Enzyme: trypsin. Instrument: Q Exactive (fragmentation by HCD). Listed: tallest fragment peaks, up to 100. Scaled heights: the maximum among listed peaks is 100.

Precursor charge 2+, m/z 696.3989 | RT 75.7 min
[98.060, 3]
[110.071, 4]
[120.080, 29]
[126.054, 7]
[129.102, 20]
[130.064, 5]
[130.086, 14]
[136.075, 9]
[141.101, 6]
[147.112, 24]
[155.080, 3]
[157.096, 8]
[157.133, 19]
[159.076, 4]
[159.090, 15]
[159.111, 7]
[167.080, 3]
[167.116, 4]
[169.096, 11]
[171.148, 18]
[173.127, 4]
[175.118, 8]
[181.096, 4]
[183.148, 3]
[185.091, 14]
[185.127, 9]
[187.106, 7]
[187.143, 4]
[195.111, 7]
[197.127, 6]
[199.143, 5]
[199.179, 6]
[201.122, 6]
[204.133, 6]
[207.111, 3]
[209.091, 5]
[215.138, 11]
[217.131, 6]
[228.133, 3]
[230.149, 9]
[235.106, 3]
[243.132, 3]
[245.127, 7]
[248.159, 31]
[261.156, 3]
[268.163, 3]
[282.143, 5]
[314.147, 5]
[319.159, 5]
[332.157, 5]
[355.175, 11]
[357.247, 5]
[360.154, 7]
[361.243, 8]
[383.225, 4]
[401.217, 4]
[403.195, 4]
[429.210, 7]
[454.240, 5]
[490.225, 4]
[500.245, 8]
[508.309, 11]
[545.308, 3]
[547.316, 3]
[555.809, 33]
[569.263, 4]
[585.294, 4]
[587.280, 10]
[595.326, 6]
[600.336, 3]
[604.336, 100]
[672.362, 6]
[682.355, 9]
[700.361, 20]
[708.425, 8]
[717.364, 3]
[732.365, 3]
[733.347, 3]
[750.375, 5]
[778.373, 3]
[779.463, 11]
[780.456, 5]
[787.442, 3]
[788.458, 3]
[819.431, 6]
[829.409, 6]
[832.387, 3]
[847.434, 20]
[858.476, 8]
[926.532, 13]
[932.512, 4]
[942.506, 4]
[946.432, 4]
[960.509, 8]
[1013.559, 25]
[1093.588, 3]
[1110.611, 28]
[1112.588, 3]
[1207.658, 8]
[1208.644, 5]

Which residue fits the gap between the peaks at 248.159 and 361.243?
Observed 113.084, residue mass 113.084, matched to leucine or isoleucine (L/I).

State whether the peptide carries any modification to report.
Modifications to report: none.

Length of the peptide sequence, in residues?
The peptide has 13 residues.

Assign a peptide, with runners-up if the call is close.
1. AIPPSFASIFLTK | almost certain, 99%

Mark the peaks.
120.080 F immonium, 129.102 y(1)-H2O, 130.086 y(1)-NH3, 147.112 y(1), 157.096 internal-PS-CO, 157.133 a(2), 159.076 internal-AS, 167.080 internal-PS-H2O, 167.116 b(2)-H2O, 173.127 internal-SI-CO, 185.091 internal-PS, 185.127 b(2), 187.143 internal-LT-CO, 195.111 internal-PP, 197.127 internal-LT-H2O, 201.122 internal-SI, 207.111 internal-SF-CO, 215.138 internal-LT, 230.149 y(2)-H2O, 235.106 internal-SF, 248.159 y(2), 261.156 internal-IF, 282.143 internal-PPS, 314.147 internal-PSF-H2O, 332.157 internal-PSF, 361.243 y(3), 403.195 internal-PSFA, 429.210 internal-PPSF, 490.225 internal-PSFAS, 500.245 internal-PPSFA, 508.309 y(4), 555.809 y(10)++, 587.280 internal-PPSFAS, 604.336 y(11)++, 708.425 y(6), 779.463 y(7), 926.532 y(8), 1013.559 y(9), 1093.588 y(10)-NH3, 1110.611 y(10), 1207.658 y(11)

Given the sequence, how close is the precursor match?
The error is -2.0 ppm, given a calculated m/z of 696.4003.